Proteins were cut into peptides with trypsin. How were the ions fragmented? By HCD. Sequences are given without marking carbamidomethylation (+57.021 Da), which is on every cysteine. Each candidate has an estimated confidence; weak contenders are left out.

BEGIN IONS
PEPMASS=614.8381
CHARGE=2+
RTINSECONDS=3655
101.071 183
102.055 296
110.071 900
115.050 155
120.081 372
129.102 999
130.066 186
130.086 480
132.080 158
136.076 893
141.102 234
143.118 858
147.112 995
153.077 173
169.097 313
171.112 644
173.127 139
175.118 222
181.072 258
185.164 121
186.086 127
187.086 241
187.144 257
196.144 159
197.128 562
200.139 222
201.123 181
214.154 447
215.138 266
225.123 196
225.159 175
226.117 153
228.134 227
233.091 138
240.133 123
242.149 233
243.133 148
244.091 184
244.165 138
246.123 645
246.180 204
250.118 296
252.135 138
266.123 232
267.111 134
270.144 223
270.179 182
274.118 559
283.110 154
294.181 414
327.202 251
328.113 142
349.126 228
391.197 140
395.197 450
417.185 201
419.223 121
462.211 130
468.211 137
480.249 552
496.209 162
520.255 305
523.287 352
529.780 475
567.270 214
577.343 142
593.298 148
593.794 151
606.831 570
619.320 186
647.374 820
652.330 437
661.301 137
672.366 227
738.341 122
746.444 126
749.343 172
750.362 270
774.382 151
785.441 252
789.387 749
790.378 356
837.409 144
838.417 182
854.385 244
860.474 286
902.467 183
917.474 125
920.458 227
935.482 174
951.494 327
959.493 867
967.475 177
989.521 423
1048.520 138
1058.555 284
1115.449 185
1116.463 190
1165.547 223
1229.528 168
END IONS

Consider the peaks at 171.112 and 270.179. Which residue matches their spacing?
Gap: 99.067 | Match: valine (V) | Residue mass: 99.068

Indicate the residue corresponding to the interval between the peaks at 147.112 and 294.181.
The two peaks differ by 147.069; this matches phenylalanine (F), residue mass 147.068.

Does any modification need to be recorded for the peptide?
No modifications to list.

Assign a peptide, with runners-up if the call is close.
GLVGLHETQFK
Reliability: secure, 99%

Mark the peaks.
101.071 -> Q immonium; 102.055 -> E immonium; 110.071 -> H immonium; 120.081 -> F immonium; 129.102 -> y1-H2O; 130.086 -> y1-NH3; 143.118 -> a2; 147.112 -> y1; 171.112 -> b2; 270.179 -> b3; 294.181 -> y2; 327.202 -> b4; 395.197 -> y6++; 480.249 -> y8++; 496.209 -> HETQ internal; 523.287 -> y4; 529.780 -> y9++; 577.343 -> b6; 652.330 -> y5; 789.387 -> y6; 902.467 -> y7; 917.474 -> b9-H2O; 935.482 -> b9; 959.493 -> y8; 1058.555 -> y9

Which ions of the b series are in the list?
b2, b3, b4, b6 and b9.